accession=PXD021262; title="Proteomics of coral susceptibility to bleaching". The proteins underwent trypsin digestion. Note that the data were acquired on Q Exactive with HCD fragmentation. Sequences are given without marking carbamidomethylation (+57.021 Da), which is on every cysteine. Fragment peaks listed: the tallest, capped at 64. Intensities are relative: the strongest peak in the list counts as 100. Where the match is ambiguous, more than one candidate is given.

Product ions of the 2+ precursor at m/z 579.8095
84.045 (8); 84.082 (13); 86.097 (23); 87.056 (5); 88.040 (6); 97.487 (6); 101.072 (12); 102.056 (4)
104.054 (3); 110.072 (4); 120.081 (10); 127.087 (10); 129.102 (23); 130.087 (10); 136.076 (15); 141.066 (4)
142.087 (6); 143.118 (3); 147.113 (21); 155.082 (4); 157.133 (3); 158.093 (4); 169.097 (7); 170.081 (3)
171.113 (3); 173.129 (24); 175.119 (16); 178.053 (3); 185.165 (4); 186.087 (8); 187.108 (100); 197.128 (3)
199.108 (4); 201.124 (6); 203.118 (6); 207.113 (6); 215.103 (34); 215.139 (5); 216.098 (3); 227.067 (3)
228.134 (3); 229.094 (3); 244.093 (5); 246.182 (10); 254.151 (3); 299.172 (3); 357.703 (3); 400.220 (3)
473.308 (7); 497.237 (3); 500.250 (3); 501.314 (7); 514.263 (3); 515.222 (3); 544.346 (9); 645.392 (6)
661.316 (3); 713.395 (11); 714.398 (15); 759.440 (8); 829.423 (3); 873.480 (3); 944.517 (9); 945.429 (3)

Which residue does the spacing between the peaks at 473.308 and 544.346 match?
Here the gap is 71.038, a match for alanine (A) with its residue mass of 71.037.

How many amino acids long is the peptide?
Its length is 11 residues.

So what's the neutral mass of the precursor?
It is 1157.604 Da, since (m/z − 1.00728) × 2 gives that value.

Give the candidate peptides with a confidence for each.
DVANNTANLVK [99%]

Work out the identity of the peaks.
84.082 imm(K-NH3), 86.097 imm(L/I), 87.056 imm(N), 88.040 a1+, 129.102 y1-H2O+, 130.087 y1-NH3+, 143.118 int(VA-CO), 147.113 y1+, 158.093 int(AN-CO), 171.113 int(VA), 186.087 int(AN), 187.108 a2+, 215.103 b2+, 216.098 int(NT), 228.134 int(NL), 229.094 int(NN), 246.182 y2+, 299.172 int(ANL), 400.220 int(TANL), 473.308 y4+, 544.346 y5+, 645.392 y6+, 759.440 y7+, 873.480 y8+, 944.517 y9+

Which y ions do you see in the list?
y1, y2, y4, y5, y6, y7, y8 and y9.

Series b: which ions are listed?
b2.